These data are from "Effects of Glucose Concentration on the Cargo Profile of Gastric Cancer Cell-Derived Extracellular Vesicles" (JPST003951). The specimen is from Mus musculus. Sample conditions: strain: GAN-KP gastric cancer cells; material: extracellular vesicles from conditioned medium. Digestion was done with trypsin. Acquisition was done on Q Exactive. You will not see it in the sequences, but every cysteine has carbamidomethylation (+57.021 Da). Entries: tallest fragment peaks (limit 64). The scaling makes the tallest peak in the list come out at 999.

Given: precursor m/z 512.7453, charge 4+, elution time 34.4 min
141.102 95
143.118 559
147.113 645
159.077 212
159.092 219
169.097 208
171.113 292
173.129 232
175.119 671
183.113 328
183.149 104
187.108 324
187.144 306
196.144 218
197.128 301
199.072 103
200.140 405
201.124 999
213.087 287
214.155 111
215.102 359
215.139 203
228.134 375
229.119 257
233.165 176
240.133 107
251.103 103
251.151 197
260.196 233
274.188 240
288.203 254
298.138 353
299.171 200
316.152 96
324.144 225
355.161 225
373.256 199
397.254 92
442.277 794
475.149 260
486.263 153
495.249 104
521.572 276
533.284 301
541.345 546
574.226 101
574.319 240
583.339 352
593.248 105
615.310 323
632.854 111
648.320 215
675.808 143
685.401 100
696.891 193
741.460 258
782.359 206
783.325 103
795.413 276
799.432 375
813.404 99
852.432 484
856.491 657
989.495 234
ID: VDISAPDM(ox)DVHGPDWHLK
Probability correct: 99%
PTMs: oxidation on M8 | Formula: C90H134N24O29S | Theoretical neutral mass: 2046.9469 Da | Precursor error: +2.5 ppm | Explained intensity: 25% | Organism: Mus musculus | Precursor neutral mass: 2046.952 Da | Order taken from the database: V1-D2, I3-A5, P6-V10
Assignments: 147.113: y1, 852.432: y7, 215.102: b2, 298.138: internal DIS-H2O, 583.339: y4, 187.108: a2, 795.413: y6, 521.572: y13^3+, 475.149: internal PDM(ox)D, 989.495: y8, 260.196: y2, 159.092: immonium W, 675.808: b13^2+, 495.249: y8^2+, 316.152: internal DIS, 397.254: y3